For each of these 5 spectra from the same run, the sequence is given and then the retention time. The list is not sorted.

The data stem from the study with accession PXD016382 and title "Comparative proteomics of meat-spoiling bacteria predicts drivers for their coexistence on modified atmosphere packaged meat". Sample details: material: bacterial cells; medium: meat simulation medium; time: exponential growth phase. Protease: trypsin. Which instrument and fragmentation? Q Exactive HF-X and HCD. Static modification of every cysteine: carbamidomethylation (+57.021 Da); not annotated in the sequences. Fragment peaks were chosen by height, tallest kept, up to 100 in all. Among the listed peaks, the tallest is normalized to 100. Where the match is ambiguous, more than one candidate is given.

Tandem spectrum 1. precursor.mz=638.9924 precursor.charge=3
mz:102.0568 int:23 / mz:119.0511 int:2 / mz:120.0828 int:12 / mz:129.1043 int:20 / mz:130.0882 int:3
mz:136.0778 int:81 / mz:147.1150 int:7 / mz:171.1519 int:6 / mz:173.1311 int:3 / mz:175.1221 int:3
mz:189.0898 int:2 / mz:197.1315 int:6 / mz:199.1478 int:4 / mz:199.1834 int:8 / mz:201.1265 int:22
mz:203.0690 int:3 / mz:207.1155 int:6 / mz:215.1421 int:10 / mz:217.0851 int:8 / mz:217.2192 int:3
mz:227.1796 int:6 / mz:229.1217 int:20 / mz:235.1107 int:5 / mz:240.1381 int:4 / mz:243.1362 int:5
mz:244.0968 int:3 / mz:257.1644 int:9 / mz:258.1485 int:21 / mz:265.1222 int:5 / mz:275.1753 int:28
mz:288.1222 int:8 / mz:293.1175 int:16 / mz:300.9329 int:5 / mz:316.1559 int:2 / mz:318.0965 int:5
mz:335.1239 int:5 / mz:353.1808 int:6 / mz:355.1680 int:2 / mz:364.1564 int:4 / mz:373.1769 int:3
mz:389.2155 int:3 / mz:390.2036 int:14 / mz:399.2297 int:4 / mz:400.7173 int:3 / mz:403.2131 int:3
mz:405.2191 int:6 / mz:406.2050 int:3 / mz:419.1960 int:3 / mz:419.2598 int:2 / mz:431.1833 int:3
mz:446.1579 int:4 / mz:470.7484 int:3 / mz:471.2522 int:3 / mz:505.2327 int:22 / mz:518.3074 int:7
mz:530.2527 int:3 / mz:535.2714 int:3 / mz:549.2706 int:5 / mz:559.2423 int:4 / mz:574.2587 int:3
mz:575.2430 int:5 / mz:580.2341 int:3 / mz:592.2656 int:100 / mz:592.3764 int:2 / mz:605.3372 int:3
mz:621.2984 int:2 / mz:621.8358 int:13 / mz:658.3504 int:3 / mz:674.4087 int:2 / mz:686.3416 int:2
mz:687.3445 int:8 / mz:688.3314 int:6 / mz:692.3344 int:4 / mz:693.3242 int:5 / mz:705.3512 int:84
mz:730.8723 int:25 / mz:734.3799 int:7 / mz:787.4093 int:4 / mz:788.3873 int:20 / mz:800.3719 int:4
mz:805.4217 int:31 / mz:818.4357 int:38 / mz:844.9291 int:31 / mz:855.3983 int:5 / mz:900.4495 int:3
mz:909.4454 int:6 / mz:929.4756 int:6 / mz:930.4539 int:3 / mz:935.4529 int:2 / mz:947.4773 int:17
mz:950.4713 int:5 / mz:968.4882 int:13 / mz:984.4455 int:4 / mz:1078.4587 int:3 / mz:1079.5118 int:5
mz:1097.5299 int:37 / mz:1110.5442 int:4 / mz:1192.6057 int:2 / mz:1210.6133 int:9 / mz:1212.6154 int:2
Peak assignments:
147.12	y1 +K
275.18	y2 +Q
390.20	y3 +D
505.23	y4 +D
592.27	y5 +S
705.35	y6 +L
353.18	y6 2+
818.44	y7 +I
947.48	y8 +E
1110.54	y9 +Y
405.22	b3 +FKE
518.31	b4 +I
605.34	b5 +S
734.38	b6 +E
805.42	b7 +A
403.21	b7 2+
968.49	b8 +Y
1097.53	b9 +E
549.27	b9 2+
1210.61	b10 +I
129.10	y1-H2O
130.09	y1-NH3
257.16	y2-H2O
258.15	y2-NH3
373.18	y3-NH3
574.26	y5-H2O
575.24	y5-NH3
288.12	y5-NH3 2+
687.34	y6-H2O
688.33	y6-NH3
400.72	y7-H2O 2+
929.48	y8-H2O
930.45	y8-NH3
787.41	b7-H2O
788.39	b7-NH3
950.47	b8-H2O
1079.51	b9-H2O
1192.61	b10-H2O
173.13	int. IS-CO
189.09	int. SE-CO
199.18	int. IL-CO
201.13	int. IS
203.07	int. SD
207.12	int. AY-CO
215.14	int. EI-CO
217.09	int. SE
227.18	int. IL
235.11	int. AY
243.14	int. EI
244.10	int. DQ
265.12	int. YE-CO
293.12	int. YE
316.16	int. LSD
318.10	int. SDD
364.16	int. EAY
406.21	int. YEI
431.18	int. LSDD
446.16	int. SDDQ
102.06	imm. E
120.08	imm. F
136.08	imm. Y
Assignment: FKEISEAYEILSDDQK
Conf.: 98%
Eluted at 51.1 min

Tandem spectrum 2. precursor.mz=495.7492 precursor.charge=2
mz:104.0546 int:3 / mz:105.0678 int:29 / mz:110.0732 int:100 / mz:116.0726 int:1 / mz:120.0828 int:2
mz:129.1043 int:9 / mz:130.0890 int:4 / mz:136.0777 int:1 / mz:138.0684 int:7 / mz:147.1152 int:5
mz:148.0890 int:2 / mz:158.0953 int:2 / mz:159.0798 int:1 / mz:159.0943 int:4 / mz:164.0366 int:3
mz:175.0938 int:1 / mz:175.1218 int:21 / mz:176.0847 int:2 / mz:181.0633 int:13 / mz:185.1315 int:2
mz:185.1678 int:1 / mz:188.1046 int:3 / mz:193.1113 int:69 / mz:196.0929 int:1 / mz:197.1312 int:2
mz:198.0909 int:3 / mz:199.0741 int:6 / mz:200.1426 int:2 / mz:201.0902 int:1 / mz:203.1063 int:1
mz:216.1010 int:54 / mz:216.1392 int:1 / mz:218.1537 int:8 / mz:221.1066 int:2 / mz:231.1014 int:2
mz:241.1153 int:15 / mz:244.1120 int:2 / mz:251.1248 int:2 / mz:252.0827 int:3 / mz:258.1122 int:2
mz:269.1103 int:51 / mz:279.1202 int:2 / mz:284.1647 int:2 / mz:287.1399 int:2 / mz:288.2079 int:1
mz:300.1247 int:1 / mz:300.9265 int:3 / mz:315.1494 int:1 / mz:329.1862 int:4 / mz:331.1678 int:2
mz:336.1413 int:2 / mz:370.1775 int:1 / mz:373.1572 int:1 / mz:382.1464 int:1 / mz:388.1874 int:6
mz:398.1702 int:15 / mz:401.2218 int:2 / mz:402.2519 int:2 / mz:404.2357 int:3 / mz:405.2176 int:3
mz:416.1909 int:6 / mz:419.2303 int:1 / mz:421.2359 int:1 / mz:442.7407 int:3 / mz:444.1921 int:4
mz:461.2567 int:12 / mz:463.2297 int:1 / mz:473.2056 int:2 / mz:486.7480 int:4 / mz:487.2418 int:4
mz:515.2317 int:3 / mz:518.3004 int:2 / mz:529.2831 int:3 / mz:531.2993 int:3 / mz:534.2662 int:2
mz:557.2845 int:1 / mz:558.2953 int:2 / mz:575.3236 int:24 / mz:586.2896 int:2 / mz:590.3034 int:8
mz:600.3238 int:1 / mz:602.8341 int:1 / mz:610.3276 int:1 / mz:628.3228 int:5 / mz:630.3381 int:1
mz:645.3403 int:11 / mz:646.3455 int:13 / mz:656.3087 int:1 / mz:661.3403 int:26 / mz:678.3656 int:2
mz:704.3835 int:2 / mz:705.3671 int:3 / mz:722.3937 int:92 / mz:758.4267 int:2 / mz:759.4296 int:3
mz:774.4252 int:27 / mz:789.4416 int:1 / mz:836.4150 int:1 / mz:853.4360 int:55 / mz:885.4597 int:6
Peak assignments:
175.12	y1 +R
405.22	y3 +TE
518.30	y4 +I
575.32	y5 +G
722.39	y6 +F
853.44	y7 +M
269.11	b2 +HM
473.21	b4 +FG
586.29	b5 +I
158.10	y1-NH3
287.14	y2-NH3
558.30	y5-NH3
704.38	y6-H2O
705.37	y6-NH3
836.42	y7-NH3
398.17	b3-H2O
241.12	a2
388.19	a3
486.75	prec-H2O 2+
487.24	prec-NH3 2+
203.11	int. TE-CO
231.10	int. TE
251.12	int. MF-CO
279.12	int. MF
336.14	int. MFG
104.05	imm. M
110.07	imm. H
120.08	imm. F
Assignment: HMFGITER
Conf.: 90%
Probably co-isolated: SQIAEGWAK, charge 2, m/z 495.26; its peaks: y1 147.12, b2 216.10, y2 218.15, b3 329.19, y3 404.24, y4 461.26, y5 590.30, y6 661.34, y7 774.43
Eluted at 36.3 min

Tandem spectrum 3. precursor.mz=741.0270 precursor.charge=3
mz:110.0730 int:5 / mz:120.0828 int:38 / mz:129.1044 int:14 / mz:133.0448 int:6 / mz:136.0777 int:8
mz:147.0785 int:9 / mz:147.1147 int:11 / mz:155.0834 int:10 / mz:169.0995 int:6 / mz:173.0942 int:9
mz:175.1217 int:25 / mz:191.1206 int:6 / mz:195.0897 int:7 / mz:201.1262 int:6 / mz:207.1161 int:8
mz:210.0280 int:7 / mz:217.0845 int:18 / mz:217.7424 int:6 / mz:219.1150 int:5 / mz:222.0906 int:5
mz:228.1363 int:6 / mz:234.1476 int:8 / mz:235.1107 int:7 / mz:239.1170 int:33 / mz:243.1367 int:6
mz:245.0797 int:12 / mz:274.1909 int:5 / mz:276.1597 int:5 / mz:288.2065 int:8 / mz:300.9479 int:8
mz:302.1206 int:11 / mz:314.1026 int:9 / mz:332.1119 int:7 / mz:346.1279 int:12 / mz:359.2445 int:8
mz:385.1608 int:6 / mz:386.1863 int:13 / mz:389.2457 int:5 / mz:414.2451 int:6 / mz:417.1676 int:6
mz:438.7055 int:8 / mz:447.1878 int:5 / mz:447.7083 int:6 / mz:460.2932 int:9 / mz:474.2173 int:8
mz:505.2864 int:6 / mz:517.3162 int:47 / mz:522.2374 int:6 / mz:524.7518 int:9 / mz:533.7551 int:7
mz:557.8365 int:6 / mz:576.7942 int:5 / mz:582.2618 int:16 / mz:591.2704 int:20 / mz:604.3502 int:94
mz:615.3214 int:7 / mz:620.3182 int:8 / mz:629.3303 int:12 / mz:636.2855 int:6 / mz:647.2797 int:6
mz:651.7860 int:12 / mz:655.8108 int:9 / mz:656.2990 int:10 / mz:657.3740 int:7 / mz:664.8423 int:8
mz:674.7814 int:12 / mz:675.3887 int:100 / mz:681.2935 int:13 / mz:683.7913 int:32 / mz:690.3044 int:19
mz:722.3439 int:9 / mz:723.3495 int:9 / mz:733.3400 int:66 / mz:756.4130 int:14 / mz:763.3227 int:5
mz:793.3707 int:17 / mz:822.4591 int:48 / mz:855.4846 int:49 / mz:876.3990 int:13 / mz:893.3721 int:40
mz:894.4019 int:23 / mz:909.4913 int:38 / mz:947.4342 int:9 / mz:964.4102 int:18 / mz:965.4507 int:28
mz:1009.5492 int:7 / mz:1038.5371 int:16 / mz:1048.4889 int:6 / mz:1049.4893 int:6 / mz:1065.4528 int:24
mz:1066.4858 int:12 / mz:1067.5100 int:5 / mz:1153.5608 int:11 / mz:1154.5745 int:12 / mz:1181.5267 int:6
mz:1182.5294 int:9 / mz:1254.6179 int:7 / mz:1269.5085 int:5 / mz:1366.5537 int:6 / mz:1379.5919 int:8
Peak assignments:
147.11	y1 +K
234.15	y2 +S
522.24	y5 +CGA
636.29	y6 +N
733.34	y7 +P
893.37	y8 +C
447.19	y8 2+
964.41	y9 +A
1065.45	y10 +T
1269.51	y12 +GM(+15.99)
1366.55	y13 +P
683.79	y13 2+
239.12	b2 +TH
386.19	b3 +F
756.41	b6 +KLE
855.48	b7 +V
1009.55	b9 +PG
505.29	b9 2+
629.33	b11 2+ +M(+15.99)T
664.84	b12 2+ +A
129.10	y1-H2O
173.09	y4-NH3 2+
651.79	y13-CH4SO 2+
674.78	y13-H2O 2+
620.32	b11-H2O 2+
302.12	int. PGM(+15.99)
110.07	imm. H
120.08	imm. F
133.04	imm. C(cam)
Assignment: THFKLEVPGM(+15.99)TACPNCGASK
Conf.: 90%
Eluted at 38.3 min

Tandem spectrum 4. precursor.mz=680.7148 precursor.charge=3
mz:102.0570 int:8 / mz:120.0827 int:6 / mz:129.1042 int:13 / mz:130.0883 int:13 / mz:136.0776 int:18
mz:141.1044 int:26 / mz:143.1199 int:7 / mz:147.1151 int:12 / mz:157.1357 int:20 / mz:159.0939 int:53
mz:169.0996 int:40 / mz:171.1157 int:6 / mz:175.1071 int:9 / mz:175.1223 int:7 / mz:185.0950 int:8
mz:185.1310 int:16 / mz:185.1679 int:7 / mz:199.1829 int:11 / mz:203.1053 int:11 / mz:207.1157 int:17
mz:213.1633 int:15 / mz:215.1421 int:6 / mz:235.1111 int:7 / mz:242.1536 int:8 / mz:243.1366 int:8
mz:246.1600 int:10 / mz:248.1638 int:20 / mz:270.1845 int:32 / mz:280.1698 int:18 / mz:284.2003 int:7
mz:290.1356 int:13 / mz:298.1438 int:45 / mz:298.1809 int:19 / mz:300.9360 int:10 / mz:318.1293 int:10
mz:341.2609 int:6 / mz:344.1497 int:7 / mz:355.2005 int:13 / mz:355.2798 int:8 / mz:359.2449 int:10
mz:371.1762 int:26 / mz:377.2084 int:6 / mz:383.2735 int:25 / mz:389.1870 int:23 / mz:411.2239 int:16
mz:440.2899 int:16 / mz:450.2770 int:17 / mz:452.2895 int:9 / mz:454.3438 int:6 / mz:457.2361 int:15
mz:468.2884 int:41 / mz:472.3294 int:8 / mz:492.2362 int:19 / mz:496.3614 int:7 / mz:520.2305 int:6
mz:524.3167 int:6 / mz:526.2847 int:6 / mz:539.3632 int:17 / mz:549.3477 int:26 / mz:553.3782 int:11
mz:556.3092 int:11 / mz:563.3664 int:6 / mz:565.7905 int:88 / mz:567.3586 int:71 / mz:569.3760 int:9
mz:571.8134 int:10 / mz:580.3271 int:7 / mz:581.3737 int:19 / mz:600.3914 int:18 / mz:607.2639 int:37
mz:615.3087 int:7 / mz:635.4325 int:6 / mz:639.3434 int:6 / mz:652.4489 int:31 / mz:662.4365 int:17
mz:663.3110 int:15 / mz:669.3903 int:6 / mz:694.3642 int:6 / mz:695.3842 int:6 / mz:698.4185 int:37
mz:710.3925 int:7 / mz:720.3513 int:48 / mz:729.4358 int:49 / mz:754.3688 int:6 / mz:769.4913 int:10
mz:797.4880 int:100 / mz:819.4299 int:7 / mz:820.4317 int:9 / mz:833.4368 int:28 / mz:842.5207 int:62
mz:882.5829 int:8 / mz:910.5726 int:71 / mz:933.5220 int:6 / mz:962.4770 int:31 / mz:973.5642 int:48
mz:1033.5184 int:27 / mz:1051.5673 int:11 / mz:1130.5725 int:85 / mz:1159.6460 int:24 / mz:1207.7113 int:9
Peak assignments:
147.12	y1 +K
248.16	y2 +T
377.21	y3 +E
492.24	y4 +D
607.26	y5 +D
720.35	y6 +L
833.44	y7 +L
962.48	y8 +E
1033.52	y9 +A
1130.57	y10 +P
565.79	y10 2+
341.26	b3 +KLV
454.34	b4 +I
569.38	b5 +D
698.42	b6 +E
797.49	b7 +V
910.57	b8 +I
1207.71	b11 +PAE
129.10	y1-H2O
130.09	y1-NH3
769.49	a7
882.58	a8
298.14	int. PAE
344.15	int. DEV
457.24	int. VIDE
524.32	int. PAELL
639.34	int. PAELLD
102.06	imm. E
Assignment: KLVIDEVIPAELLDDETK
Conf.: 90%
Eluted at 59.2 min

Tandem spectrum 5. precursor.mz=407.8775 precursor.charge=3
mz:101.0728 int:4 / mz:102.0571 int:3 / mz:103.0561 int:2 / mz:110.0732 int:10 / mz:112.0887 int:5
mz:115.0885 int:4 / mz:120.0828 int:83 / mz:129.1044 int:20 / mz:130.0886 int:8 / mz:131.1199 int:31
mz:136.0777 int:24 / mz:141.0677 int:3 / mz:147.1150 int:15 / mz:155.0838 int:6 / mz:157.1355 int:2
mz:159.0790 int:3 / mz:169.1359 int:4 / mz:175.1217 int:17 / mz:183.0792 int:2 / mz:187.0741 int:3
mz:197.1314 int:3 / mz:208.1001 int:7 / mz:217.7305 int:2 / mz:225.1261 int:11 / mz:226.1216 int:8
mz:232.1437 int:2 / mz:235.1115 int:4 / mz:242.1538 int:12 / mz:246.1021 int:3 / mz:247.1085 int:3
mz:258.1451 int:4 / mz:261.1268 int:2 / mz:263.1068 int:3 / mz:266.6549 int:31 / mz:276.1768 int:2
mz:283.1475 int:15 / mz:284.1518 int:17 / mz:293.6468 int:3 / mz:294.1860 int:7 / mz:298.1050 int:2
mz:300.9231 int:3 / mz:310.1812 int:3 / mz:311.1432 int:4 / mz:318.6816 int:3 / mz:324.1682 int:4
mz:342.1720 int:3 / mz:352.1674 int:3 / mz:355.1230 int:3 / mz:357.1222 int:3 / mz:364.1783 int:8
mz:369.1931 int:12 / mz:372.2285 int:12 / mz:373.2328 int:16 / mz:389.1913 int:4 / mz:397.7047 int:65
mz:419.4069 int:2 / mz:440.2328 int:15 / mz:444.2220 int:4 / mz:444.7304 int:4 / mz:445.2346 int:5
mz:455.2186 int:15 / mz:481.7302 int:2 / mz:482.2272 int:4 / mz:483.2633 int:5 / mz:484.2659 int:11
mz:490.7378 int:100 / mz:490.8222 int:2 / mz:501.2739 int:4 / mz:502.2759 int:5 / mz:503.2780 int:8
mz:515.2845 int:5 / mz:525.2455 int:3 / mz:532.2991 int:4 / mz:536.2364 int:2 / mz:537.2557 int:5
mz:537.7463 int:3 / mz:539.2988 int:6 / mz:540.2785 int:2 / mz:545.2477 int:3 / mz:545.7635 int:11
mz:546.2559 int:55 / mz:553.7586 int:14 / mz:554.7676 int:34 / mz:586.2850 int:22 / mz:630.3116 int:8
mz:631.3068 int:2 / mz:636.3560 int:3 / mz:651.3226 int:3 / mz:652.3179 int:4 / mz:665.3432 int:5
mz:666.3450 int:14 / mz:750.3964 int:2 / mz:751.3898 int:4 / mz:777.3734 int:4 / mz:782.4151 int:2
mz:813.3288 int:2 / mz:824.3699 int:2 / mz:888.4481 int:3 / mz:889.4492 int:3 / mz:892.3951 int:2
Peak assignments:
175.12	y1 +R
532.30	y4 +NSR
266.65	y4 2+
324.17	y5 2+ +D
397.70	y6 2+ +F
455.22	y7 2+ +D
490.74	y8 2+ +A
554.77	y9 2+ +Q
242.15	b2 +LQ
777.37	y6-NH3
389.19	y6-NH3 2+
892.40	y7-NH3
481.73	y8-H2O 2+
482.23	y8-NH3 2+
545.76	y9-H2O 2+
546.26	y9-NH3 2+
225.13	b2-NH3
159.08	int. AD-CO
187.07	int. AD
235.11	int. DF-CO
263.11	int. DF
101.07	imm. Q
112.09	imm. R-NH3
120.08	imm. F
Assignment: LQADFDNSRR
Conf.: 99%
Eluted at 29.5 min